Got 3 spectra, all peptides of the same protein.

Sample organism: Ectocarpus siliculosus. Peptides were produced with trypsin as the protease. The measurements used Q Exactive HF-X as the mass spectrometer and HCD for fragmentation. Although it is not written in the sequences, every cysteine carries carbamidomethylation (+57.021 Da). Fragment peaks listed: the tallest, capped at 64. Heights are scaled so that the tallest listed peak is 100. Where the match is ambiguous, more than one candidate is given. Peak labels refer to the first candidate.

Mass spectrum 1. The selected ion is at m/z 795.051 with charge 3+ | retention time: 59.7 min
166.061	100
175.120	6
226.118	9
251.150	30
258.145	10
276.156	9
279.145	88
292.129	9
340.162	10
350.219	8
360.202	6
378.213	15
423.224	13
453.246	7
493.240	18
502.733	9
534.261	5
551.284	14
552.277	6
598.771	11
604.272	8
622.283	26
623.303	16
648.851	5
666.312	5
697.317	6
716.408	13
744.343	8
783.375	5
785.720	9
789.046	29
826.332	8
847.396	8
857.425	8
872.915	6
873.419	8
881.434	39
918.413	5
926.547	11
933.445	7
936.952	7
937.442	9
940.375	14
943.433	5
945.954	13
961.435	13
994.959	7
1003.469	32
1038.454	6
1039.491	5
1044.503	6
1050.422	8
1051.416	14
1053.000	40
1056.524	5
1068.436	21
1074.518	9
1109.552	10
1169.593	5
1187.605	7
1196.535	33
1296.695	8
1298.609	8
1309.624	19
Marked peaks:
ion	m/z
y2	276.156
y3	423.224
y4	551.284
y5	666.312
y6	826.332
y7	940.375
y8	1068.436
y9	1196.535
y9 2+	598.771
y10	1309.624
y14 2+	881.434
y15 2+	945.954
y16 2+	1003.469
y17 2+	1053.000
y18 2+	1109.552
b1	166.061
b2	279.145
b3	378.213
b4	493.240
b5	622.283
b7	847.396
b8	961.435
b9	1074.518
b10	1187.605
y2-H2O	258.145
y4-NH3	534.261
y8-H2O	1050.422
y8-NH3	1051.416
y14-NH3 2+	872.915
y15-H2O 2+	936.952
y15-NH3 2+	937.442
y16-NH3 2+	994.959
b3-H2O	360.202
b5-H2O	604.272
b8-H2O	943.433
b10-H2O	1169.593
a2	251.150
a3	350.219
a8	933.445
precursor-H2O 3+	789.046
internal-PQ	226.118
internal-PQN	340.162
internal-PQNL	453.246
y14-NH3 2+ isotope	873.419
Potential peptides:
1) [Formyl]-HLVDEPQNLIKQNCDQFEK | fairly high

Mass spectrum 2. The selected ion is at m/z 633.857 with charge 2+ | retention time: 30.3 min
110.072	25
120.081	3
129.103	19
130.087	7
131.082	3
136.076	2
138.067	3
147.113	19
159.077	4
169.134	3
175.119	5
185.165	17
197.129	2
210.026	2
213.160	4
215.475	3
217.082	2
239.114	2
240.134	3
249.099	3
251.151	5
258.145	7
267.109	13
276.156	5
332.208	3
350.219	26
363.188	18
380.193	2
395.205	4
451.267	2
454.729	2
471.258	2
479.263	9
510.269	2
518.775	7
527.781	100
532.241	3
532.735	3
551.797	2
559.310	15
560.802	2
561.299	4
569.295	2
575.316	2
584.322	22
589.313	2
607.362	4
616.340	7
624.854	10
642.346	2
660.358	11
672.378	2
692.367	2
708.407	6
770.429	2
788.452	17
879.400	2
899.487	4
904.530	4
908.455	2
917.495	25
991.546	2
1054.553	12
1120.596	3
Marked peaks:
ion	m/z
y1	147.113
y2	276.156
y3	363.188
y5	559.310
y6	660.358
y7	788.452
y8	917.495
y9	1054.553
y9 2+	527.781
y10 2+	584.322
b2	213.160
b3	350.219
b4	479.263
b5	607.362
b6	708.407
b8	904.530
b10	1120.596
b10 2+	560.802
y1-H2O	129.103
y1-NH3	130.087
y2-H2O	258.145
y6-H2O	642.346
y8-H2O	899.487
y9-H2O 2+	518.775
y10-H2O 2+	575.316
b3-H2O	332.208
b10-H2O 2+	551.797
a2	185.165
a4	451.267
precursor-H2O 2+	624.854
internal-PV-CO	169.134
internal-PV	197.129
internal-SE	217.082
internal-HE-CO	239.114
internal-HE-H2O	249.099
internal-LH	251.151
internal-HE	267.109
internal-LHE	380.193
internal-HEK	395.205
imm. H	110.072
Potential peptides:
1) VLHEKTPVSEK | high

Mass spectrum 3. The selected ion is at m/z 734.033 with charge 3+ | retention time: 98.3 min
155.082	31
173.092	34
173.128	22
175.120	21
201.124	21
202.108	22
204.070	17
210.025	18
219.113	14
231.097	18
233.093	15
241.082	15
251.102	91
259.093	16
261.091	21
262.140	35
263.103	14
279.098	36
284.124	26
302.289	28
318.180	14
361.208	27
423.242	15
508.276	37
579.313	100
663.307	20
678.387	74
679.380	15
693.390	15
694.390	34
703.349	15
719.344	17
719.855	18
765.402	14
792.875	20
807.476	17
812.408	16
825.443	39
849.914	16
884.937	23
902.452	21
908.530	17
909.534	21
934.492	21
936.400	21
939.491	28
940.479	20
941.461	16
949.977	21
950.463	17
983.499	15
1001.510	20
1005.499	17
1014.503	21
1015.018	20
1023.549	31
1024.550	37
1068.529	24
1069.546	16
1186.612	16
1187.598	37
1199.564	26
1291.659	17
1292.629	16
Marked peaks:
ion	m/z
y2	262.140
y3	361.208
y4	508.276
y5	579.313
y6	678.387
y7	825.443
y8	939.491
y9	1068.529
y10	1199.564
y16 2+	949.977
y17 2+	1014.503
b2	173.092
b8	902.452
b9	1001.510
y16-NH3 2+	941.461
y17-H2O 2+	1005.499
b2-H2O	155.082
b3-H2O	284.124
b9-H2O	983.499
internal-FVA	318.180
Potential peptides:
1) ATEEQ[Deamidated]LKTVMENFVAFVDK | fairly high

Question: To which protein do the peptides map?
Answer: Albumin (ALB, P02769, Bos taurus).

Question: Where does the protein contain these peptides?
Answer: HLVDEPQNLIKQNCDQFEK (402-420), VLHEKTPVSEK (485-495), ATEEQLKTVMENFVAFVDK (562-580).

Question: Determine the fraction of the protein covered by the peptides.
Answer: In residues: 49 of 607, or 8%.